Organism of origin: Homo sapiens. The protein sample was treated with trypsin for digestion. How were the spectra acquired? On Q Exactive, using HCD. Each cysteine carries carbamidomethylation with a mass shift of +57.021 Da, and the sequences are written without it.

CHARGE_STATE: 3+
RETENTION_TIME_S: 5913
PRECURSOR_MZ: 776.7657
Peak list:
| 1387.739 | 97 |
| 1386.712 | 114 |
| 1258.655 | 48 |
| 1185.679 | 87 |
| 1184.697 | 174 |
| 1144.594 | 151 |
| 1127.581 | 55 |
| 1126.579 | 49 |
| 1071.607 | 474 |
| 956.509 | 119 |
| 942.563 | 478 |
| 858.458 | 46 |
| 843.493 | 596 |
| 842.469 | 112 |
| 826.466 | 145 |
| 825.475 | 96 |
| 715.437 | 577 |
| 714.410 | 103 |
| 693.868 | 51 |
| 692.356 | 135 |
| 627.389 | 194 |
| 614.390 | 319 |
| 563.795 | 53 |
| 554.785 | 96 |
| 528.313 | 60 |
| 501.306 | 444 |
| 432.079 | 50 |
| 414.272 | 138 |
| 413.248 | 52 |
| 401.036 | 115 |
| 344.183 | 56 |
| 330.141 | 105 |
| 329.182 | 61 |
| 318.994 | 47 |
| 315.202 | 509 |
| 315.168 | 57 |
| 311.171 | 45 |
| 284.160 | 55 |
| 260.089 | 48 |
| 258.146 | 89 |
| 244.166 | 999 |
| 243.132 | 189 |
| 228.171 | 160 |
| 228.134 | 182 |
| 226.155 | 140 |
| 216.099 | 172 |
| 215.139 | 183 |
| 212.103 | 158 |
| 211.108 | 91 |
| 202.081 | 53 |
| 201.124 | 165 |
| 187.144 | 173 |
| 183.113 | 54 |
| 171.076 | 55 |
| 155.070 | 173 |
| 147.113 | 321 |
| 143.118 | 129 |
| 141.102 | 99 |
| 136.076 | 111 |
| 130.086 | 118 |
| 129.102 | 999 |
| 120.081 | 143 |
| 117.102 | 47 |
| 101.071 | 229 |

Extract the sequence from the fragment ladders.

The neutral mass is 2327.275 Da for the 3+ precursor at m/z 776.7657.

The y ladder begins at 19.018 (water plus a proton) and is read from the C-terminus:
y1 147.113: +128.095 = K
y2 244.166: +97.053 = P
y3 315.202: +71.036 = A
y4 414.272: +99.070 = V
y5 501.306: +87.034 = S
y6 614.390: +113.084 = L/I
y7 715.437: +101.047 = T
y8 843.493: +128.056 = Q
y9 942.563: +99.070 = V
y10 1071.607: +129.044 = E
y11 1184.697: +113.090 = L/I
Whole peptide (MH+) minus the last y ion: 1143.59 = a gap of unknown composition

b series read N-terminus first; origin at a proton (1.007):
b2 228.171: +227.164 = perhaps K + V (order unknown)
b? 627.389: +399.218 = a gap of unknown composition
b? 714.410: +87.021 = S
b? 842.469: +128.059 = Q
b? 956.509: +114.040 = N
b? 1144.594: +188.085 = perhaps S + T (order unknown)
b? 1386.712: +242.118 = perhaps E + L/I, or K + N, or N + Q (order unknown)

Reading, N- to C-terminus: <227.164><399.218>SQN<188.085>LEVQTLSVAPK (unresolved stretches are given as masses). Read L as L or I.

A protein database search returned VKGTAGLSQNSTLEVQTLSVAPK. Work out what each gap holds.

- VK: calculated 227.163, observed 227.164
- GTAGL: calculated 399.212, observed 399.218
- ST: calculated 188.080, observed 188.085
Calculated mass 2327.270 Da; observed 2327.275 Da.

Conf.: confident
Ions assigned: {"Q immonium": 101.07, "y1-H2O": 129.10, "y1-NH3": 130.09, "y1": 147.11, "int(LS-H2O)": 183.11, "int(TL-CO)": 187.14, "int(LS)": 201.12, "int(NS)": 202.08, "int(TL)": 215.14, "int(SQ)": 216.10, "y2-H2O": 226.16, "int(VQ)": 228.13, "b2": 228.17, "int(LE)": 243.13, "y2": 244.17, "int(GLS)": 258.15, "int(LSQ-H2O)": 311.17, "y3": 315.20, "int(LSQ)": 329.18, "int(SQN)": 330.14, "int(TLE)": 344.18, "y8-H2O 2+": 413.25, "y4": 414.27, "y5": 501.31, "b12-H2O 2+": 563.80, "y6": 614.39, "b7": 627.39, "b14 2+": 693.87, "b8": 714.41, "y7": 715.44, "y8-H2O": 825.48, "y8-NH3": 826.47, "b9": 842.47, "y8": 843.49, "y9": 942.56, "b10": 956.51, "y10": 1071.61, "b12-H2O": 1126.58, "b12-NH3": 1127.58, "b12": 1144.59, "y11": 1184.70, "b14": 1386.71}